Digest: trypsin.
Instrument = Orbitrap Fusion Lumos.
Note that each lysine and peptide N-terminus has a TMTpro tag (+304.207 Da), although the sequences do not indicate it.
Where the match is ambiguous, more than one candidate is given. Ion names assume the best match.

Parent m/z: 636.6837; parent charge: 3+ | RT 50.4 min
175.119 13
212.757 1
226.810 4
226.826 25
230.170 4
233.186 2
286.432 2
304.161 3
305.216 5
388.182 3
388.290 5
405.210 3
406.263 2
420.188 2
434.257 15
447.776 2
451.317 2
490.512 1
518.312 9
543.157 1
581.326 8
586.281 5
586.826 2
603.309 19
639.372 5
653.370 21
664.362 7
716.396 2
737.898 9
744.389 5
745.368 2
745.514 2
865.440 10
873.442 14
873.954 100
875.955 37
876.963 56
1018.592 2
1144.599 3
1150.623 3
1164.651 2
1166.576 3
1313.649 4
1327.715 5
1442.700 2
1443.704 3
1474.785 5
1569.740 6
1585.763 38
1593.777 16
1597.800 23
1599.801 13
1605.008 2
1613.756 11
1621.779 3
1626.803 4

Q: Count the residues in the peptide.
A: 10 amino acid residues.

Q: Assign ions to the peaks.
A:
m/z 175.119: y1
m/z 304.161: y2
m/z 405.210: y3
m/z 603.309: y5
m/z 518.312: y6(2+)
m/z 1164.651: y7
m/z 1327.715: y8
m/z 664.362: y8(2+)
m/z 1474.785: y9
m/z 737.898: y9(2+)
m/z 434.257: b1
m/z 581.326: b2
m/z 744.389: b3
m/z 653.370: b5(2+)
m/z 388.182: y3-NH3
m/z 586.281: y5-NH3
m/z 1018.592: y6-NH3
m/z 406.263: a1
m/z 716.396: a3
m/z 305.216: cleaved tag

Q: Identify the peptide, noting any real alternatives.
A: EFYEKPTTER 0.99

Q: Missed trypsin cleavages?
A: It has none.